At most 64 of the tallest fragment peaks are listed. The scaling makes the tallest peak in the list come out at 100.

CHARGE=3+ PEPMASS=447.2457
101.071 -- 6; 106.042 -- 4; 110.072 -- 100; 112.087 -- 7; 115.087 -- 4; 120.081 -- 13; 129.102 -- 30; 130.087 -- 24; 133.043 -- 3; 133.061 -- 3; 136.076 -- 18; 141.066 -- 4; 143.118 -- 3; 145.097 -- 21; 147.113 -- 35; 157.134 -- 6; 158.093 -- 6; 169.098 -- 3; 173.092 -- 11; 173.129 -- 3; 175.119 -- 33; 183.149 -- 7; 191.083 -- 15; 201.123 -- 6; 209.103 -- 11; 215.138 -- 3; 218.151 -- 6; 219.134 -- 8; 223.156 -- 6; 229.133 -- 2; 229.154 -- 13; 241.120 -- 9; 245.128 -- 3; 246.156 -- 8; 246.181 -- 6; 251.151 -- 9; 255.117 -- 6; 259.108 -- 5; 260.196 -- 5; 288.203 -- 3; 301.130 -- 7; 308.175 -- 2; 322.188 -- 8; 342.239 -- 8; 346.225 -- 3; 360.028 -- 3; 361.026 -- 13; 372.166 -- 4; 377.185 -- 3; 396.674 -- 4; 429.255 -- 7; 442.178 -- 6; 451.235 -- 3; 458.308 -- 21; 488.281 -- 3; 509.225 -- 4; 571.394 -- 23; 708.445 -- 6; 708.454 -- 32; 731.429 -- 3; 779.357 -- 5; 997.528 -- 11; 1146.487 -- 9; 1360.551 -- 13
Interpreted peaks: y1 at 147.113, y2 at 246.181, y3++ at 173.129, y7 at 731.429, y9 at 997.528, b2 at 173.092, y1-H2O at 129.102, y1-NH3 at 130.087, y2-NH3 at 229.154, y4-NH3++ at 215.138, a2 at 145.097, imm H at 110.072
Top candidate: TAVAHEIDGTVVK
Match confidence: 99%
Mods: none
Calculated monoisotopic mass: 1338.7143 Da
Explained intensity: 39%
Bonds covered: 6 of 12
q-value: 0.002
Source protein: DNA ligase (ligA, A0ABY3YZN0)
Position in protein: 295-307
Precursor neutral mass: 1338.715 Da

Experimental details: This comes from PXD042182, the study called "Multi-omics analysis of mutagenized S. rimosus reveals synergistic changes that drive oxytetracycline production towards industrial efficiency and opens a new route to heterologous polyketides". Species sampled: Streptomyces rimosus subsp. rimosus. Conditions of this sample: material: cells. Enzyme used for proteolysis: trypsin. The instrument in this experiment was Q Exactive HF. Charge deconvolution was applied to those fragments whose charge was readable.